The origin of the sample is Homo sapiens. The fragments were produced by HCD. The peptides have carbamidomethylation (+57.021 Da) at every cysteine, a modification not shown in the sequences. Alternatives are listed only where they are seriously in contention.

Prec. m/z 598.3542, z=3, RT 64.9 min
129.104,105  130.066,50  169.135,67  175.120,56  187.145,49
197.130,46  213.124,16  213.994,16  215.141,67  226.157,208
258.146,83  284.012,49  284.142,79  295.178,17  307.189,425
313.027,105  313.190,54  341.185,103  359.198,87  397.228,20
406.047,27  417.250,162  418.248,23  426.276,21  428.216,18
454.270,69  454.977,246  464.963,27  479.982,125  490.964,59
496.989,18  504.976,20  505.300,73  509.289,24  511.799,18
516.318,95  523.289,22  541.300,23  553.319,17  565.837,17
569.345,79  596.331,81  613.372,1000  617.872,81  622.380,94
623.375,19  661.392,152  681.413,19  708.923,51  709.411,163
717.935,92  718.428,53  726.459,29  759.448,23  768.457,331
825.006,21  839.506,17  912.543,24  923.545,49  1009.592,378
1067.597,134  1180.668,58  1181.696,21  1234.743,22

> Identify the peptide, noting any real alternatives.
SGLTLSPKPWIPVLER (confidence 99%)

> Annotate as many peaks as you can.
169.135 = PV-CO internal; 175.120 = y1; 187.145 = LT-CO internal; 197.130 = PV internal; 215.141 = LT internal; 226.157 = PK internal; 258.146 = b3; 284.142 = PW internal; 295.178 = SPK-H2O internal; 307.189 = y5 2+; 313.190 = SPK internal; 341.185 = b4-H2O; 359.198 = b4; 397.228 = PWI internal; 417.250 = y3; 426.276 = LSPK internal; 454.270 = b5-H2O; 505.300 = y8 2+; 509.289 = PKPW internal; 516.318 = y4; 541.300 = b6-H2O; 569.345 = y9 2+; 613.372 = y5; 617.872 = y10 2+; 622.380 = PKPWI internal; 661.392 = y11 2+; 708.923 = y12-H2O 2+; 709.411 = y12-NH3 2+; 717.935 = y12 2+; 726.459 = y6; 759.448 = y13-H2O 2+; 768.457 = y13 2+; 825.006 = y14 2+; 912.543 = y7; 1009.592 = y8; 1067.597 = b10; 1234.743 = y10

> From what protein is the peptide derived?
DNA oxidative demethylase ALKBH2 (ALKBH2, Q6NS38), residues 125 to 140.

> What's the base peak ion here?
Peak at m/z 613.372, assigned y5: the last 5 residues (PVLER), charge 1+.

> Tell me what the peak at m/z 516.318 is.
mz=516.318; ion=y4; description=the last 4 residues (VLER), charge 1+

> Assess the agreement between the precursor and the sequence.
Computed m/z 598.3488, giving +8.9 ppm error.